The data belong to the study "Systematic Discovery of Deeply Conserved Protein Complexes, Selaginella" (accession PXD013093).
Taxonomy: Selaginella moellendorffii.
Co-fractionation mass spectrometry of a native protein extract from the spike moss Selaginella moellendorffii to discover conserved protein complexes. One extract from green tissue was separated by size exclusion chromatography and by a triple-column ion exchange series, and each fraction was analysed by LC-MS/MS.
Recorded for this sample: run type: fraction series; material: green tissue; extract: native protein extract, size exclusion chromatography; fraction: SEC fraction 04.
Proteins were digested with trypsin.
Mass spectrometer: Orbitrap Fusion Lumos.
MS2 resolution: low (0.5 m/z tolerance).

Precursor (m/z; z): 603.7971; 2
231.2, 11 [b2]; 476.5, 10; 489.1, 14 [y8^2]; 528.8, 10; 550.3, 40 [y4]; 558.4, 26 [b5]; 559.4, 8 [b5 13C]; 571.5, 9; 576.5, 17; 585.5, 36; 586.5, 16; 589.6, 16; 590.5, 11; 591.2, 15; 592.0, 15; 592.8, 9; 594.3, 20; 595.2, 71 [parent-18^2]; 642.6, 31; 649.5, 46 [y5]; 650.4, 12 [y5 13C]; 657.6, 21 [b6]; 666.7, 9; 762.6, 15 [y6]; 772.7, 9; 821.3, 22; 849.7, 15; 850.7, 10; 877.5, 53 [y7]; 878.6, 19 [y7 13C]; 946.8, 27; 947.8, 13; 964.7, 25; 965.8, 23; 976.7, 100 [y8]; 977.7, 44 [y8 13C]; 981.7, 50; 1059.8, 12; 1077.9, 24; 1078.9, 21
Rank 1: MVVDLVDMER
Match probability: 99%
Also possible: -
Mods: none | Intensity explained: 50% | Observed mass: 1205.580 Da